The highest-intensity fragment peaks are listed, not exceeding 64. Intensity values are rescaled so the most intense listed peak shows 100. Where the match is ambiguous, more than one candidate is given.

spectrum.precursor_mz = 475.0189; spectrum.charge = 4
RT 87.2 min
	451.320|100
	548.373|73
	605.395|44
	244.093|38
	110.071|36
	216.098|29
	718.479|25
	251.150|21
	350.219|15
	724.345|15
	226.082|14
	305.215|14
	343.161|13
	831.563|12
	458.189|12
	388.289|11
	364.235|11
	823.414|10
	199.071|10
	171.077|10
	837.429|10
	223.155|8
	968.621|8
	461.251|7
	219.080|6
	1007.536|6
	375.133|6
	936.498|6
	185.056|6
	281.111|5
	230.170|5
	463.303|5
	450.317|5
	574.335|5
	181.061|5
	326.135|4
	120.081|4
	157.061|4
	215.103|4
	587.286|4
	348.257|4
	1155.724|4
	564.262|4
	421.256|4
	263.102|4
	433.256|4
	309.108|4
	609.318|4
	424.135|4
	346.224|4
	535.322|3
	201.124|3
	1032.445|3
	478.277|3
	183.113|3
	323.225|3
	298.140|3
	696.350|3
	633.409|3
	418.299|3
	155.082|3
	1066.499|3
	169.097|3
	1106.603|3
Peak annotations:
451.320,y1
548.373,y2
605.395,y3
718.479,y4
831.563,y5
968.621,y6
244.093,b2
343.161,b3
458.189,b4
1066.499,b9
226.082,b2-H2O
326.135,b3-NH3
216.098,a2
155.082,internal-GP
215.103,internal-VD
223.155,internal-LH-CO
251.150,internal-LH
350.219,internal-VLH
364.235,internal-LHL
375.133,internal-DMQ
421.256,internal-HLLG
463.303,internal-VLHL
478.277,internal-QVLH
110.071,Imm-H
305.215,cleaved tag
Rank 1: NEVDMQVLHLLGPK(tmtpro) 0.99
Formula: C78[13C]7H142N20[15N]2O24S; Backbone bonds with an ion: 9 of 13; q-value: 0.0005; Protein: Glutamine--tRNA ligase (Qars1, Q66H61); Position in protein: 167-180; Protein's organism: Rattus norvegicus

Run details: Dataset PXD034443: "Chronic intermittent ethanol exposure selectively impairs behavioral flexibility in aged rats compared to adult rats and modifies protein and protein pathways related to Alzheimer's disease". Origin (species): Rattus norvegicus. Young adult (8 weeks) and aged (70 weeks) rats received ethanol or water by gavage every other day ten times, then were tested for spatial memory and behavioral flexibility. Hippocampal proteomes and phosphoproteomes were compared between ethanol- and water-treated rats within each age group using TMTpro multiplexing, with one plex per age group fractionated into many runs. Sample conditions: material: hippocampus; time: young adult (8 weeks old at start); tmt mix: ethanol gavage and water gavage rats; fraction: 2. The proteins were cleaved with trypsin. Spectra were acquired on Q Exactive HF.